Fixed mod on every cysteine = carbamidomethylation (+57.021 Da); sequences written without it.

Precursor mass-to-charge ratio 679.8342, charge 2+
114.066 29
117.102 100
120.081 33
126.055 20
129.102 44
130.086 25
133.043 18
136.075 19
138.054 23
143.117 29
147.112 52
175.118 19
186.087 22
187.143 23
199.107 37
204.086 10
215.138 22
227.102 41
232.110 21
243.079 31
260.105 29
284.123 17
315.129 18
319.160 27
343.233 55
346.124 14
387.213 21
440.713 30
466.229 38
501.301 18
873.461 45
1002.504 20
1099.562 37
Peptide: VCPEGSIDSAPVK
How sure: 0.99
Modifications: only the fixed ones
Monoisotopic mass: 1357.6548 Da
Precursor error: -0.7 ppm
Share of listed intensity explained: 39%
Bond coverage: 6 of 12
Measured neutral mass: 1357.654 Da
Specificity: one end was not made by the enzyme
Residues the ladder does not order: V1-C2, G5-D8, S9-A10, P11-V12
Interpreted peaks:
343.233	y3
147.112	y1
873.461	y9
129.102	y1-H2O
1099.562	y11
260.105	b2
130.086	y1-NH3
232.110	a2
1002.504	y10
501.301	y5
133.043	C(cam) immonium
284.123	int. PEG

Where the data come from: The material is from Rattus norvegicus. The study defines the protein composition of scent marks deposited by female rats and compares it with voided urine and clitoral gland extracts to identify the tissue origin of scent proteins. Samples come from Brown Norway and Wistar Han laboratory females and from wild-caught females, and were analysed by label-free quantitative proteomics. The sample: method: nanoLC-MS/MS, data-dependent acquisition, label-free. The protein sample was treated with trypsin for digestion.